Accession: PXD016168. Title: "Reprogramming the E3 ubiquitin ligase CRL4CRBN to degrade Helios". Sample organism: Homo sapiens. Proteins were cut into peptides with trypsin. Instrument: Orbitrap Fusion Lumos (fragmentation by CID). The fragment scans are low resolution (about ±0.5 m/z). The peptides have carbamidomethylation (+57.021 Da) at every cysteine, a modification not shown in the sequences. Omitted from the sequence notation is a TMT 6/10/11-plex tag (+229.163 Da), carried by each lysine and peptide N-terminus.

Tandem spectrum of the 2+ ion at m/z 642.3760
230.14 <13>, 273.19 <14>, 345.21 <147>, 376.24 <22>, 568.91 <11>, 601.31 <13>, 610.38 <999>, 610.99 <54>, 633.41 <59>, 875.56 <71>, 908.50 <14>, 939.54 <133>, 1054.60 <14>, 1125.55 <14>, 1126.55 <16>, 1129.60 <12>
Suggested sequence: N[Deamidated]GLM[Oxidation]FVK
Confidence: uncertain
Measured neutral mass: 1282.737 Da
Matched peaks: 376.24 -> y1 +K; 939.54 -> y6; 345.21 -> b1 +N[Deamidated]; 908.50 -> b6; 633.41 -> p-18^2